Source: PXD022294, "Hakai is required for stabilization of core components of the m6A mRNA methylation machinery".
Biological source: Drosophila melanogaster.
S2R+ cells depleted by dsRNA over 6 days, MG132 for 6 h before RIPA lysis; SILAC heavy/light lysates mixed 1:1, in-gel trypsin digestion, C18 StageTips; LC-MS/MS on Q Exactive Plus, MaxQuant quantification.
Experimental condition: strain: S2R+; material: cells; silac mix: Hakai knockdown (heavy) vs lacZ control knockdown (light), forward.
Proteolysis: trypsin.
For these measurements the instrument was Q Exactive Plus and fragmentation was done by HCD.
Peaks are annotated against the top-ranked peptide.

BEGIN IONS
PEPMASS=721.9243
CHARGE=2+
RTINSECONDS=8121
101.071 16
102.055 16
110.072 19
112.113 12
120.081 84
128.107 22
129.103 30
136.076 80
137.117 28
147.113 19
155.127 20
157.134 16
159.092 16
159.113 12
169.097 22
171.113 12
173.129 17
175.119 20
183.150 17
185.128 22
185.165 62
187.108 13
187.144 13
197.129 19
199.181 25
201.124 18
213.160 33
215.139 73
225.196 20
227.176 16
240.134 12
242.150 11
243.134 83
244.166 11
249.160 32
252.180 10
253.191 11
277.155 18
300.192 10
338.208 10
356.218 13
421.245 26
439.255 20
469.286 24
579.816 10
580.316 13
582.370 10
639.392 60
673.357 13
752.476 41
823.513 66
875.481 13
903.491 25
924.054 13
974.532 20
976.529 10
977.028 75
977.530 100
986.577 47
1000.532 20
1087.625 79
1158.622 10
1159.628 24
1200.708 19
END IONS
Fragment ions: 102.055 -> a1 | 136.076 -> immonium Y | 137.117 -> y1-H2O | 155.127 -> y1 | 215.139 -> a2 | 242.150 -> int. ALG | 243.134 -> b2 | 338.208 -> b3-H2O | 356.218 -> b3 | 439.255 -> b4-H2O | 469.286 -> y5 | 582.370 -> y6 | 639.392 -> y7 | 673.357 -> b6-H2O | 752.476 -> y8 | 823.513 -> y9 | 986.577 -> y10 | 1087.625 -> y11 | 1200.708 -> y12
Peptide call: ELITYALGIGASVK[+8.0142]
Probability: 99%
Modifications: a heavy SILAC label on K14
Molecular formula: C60[13C]6H111N13[15N]2O20
Monoisotopic mass: 1441.8272 Da
Matched intensity: 41%
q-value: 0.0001
Protein's organism: Drosophila melanogaster